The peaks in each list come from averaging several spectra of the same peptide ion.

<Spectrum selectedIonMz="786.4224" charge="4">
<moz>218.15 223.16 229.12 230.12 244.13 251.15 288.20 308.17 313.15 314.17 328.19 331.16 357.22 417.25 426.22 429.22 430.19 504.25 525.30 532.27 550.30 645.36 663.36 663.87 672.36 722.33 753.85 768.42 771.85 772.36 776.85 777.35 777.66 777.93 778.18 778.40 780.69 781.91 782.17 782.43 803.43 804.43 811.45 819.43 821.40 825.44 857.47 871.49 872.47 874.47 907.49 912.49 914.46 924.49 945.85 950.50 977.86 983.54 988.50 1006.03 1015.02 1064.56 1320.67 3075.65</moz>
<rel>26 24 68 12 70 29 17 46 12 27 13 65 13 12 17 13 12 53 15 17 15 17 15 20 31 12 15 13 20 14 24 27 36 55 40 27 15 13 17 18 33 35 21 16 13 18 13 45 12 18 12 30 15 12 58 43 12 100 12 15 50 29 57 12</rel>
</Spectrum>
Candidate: GHLTLQMTTLRELPPEERPAAGAVINEAK
Match confidence: fairly confident
Other contenders: none
Formula: C136H228N40O43S; From protein: Phenylalanine--tRNA ligase alpha subunit (pheS, P08312); Location: 36-64; Residues whose order the peaks leave open: G1-H2, T4-L5, Q6-L13, P14-E16, E17-E27, A28-K29
Assignments: y2 at 218.15 | b3 at 308.17 | y6-H2O^2 at 328.19 | y16^3 at 550.30 | y13^2 at 663.36 | y13^2 13C at 663.87 | precursor-NH3^4 at 782.17 | precursor-NH3^4 13C at 782.43 | y24^3 at 874.47 | y26^3 at 945.85 | y27^3 at 983.54

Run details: The analysed material came from Escherichia coli. MS/MS fragmentation: HCD.